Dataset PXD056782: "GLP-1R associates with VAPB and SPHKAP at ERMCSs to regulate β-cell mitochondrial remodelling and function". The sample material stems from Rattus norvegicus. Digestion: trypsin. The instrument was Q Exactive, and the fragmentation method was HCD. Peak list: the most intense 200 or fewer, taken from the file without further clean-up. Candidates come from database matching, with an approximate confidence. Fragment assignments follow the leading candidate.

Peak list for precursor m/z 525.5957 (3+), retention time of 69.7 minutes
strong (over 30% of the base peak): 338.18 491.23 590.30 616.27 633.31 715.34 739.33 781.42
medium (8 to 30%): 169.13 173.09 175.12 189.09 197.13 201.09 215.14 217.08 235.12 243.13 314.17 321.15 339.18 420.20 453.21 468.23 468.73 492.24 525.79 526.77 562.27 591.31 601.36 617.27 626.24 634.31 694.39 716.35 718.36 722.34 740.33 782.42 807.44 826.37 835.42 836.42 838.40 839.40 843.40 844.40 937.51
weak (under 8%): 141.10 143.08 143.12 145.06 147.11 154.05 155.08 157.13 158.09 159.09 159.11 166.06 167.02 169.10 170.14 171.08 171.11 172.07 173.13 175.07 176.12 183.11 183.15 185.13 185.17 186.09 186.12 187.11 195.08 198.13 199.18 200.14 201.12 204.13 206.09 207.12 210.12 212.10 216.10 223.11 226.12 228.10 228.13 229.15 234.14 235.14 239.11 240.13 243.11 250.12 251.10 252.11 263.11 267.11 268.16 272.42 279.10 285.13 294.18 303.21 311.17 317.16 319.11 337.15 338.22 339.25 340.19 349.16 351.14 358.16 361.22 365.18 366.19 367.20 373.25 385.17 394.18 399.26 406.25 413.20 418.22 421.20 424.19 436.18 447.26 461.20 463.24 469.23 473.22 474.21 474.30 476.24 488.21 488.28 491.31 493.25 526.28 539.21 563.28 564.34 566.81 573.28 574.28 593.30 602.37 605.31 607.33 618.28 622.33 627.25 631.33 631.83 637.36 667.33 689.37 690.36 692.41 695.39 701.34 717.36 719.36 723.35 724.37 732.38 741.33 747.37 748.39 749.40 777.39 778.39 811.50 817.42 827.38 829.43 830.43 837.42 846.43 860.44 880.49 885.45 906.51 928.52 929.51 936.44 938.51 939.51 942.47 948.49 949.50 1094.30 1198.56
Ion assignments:
m/z 175.12: y1
m/z 338.18: y2
m/z 453.21: y3
m/z 616.27: y4
m/z 715.34: y5
m/z 843.40: y6
m/z 942.47: y7
m/z 143.08: b1
m/z 240.13: b2
m/z 491.23: b4
m/z 562.27: b5
m/z 633.31: b6
m/z 317.16: b6++
m/z 732.38: b7
m/z 860.44: b8
m/z 158.09: y1-NH3
m/z 321.15: y2-NH3
m/z 436.18: y3-NH3
m/z 826.37: y6-NH3
m/z 413.20: y6-H2O++
m/z 474.21: b4-NH3
m/z 463.24: a4
m/z 143.12: internal AV-CO
m/z 171.11: internal AV
m/z 186.09: internal NA
m/z 200.14: internal VQ-CO
m/z 207.12: internal PH-CO
m/z 228.13: internal VQ
m/z 235.12: internal PH
m/z 251.10: internal YD-CO
m/z 252.11: internal HN
m/z 279.10: internal YD
m/z 349.16: internal PHN
m/z 394.18: internal HNAA
m/z 420.20: internal PHNA
m/z 590.30: internal PHNAAV
m/z 176.12: y1 iso1
m/z 339.18: y2 iso1
m/z 340.19: y2 iso2
m/z 421.20: internal PHNA iso1
m/z 492.24: b4 iso1
m/z 563.28: b5 iso1
m/z 591.31: internal PHNAAV iso1
m/z 617.27: y4 iso1
m/z 634.31: b6 iso1
m/z 716.35: y5 iso1
m/z 717.36: y5 iso2
m/z 827.38: y6-NH3 iso1
m/z 844.40: y6 iso1
Likeliest peptide: [Carbamyl]-VPHNAAVQVYDYR - 0.85
Mods: carbamylation on the N-terminus; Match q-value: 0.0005; Protein: Major vault protein (Mvp, Q62667); Position in protein: 462-474; Organism: Rattus norvegicus; Observed mass: 1573.765 Da; Order taken from the database: H3-N4